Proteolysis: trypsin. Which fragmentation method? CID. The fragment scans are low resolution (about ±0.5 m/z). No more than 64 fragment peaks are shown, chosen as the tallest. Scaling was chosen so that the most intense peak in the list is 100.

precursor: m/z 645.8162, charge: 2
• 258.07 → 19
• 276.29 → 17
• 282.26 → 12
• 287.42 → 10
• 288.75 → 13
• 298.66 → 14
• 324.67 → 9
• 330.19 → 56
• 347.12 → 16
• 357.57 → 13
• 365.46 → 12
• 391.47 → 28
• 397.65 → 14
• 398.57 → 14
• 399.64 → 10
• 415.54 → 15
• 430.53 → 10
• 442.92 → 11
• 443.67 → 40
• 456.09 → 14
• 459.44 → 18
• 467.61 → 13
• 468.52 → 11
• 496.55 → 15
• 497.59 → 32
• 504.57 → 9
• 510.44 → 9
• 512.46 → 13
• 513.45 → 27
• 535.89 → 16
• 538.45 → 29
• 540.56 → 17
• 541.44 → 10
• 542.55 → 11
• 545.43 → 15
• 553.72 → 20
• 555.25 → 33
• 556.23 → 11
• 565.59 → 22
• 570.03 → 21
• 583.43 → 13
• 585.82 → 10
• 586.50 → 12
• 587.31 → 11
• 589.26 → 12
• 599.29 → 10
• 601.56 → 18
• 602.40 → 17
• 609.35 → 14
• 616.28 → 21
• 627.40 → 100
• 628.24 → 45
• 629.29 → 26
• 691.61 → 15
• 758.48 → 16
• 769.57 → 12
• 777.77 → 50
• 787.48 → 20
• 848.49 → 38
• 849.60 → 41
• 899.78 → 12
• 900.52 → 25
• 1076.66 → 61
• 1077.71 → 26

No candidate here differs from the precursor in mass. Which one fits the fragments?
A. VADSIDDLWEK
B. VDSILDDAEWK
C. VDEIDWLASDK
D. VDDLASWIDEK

Final answer: D, VDDLASWIDEK.

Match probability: 0.99
Peak labels: y2+ (276.29), y3+ (391.47), y4+ (504.57), y6+ (777.77), y7+ (848.49), y9+ (1076.66), b3+ (330.19), b6+ (601.56), b7+ (787.48), b8+ (900.52), b6-H2O+ (583.43), b7-H2O+ (769.57), y9+ isotope (1077.71)